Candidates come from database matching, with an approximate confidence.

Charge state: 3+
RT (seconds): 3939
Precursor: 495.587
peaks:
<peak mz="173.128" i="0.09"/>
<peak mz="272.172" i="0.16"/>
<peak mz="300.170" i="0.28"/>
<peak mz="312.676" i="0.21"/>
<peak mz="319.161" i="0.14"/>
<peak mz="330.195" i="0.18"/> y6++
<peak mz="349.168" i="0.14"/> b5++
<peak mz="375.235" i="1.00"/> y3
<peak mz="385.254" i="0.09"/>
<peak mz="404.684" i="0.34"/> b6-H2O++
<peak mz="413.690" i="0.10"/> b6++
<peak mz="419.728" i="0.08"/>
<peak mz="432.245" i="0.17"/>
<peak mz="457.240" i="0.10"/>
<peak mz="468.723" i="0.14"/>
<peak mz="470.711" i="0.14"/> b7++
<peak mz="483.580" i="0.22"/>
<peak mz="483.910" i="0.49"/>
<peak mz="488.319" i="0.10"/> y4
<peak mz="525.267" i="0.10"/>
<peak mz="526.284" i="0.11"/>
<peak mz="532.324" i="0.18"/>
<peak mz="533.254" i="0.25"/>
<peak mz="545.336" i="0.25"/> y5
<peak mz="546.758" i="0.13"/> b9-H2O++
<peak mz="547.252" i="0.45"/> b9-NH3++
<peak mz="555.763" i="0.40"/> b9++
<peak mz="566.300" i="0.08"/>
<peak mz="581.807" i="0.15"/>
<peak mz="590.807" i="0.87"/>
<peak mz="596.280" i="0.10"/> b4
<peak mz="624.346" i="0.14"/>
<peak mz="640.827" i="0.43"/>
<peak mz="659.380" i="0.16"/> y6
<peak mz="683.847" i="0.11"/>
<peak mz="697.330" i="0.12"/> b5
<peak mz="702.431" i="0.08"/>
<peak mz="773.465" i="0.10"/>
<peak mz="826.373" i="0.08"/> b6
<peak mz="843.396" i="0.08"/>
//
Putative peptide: RYEFTENGISLR - 0.99
Modifications: none
Chemical formula: C65H101N19O21
Calculated mass: 1483.7419 Da
Share of listed intensity explained: 43%
Bond coverage: 6 of 11
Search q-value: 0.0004
Order taken from the database: R1-F4, S10-R12

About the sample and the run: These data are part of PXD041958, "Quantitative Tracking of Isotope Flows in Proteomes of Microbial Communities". Conditions of this sample: organism: acid mine drainage microbial community; material: biofilm; time: time point 0; setting: laboratory bioreactor, 40 °C, aerobic. The peptides result from digestion with trypsin. Data were collected with CID fragmentation on LTQ Orbitrap Velos.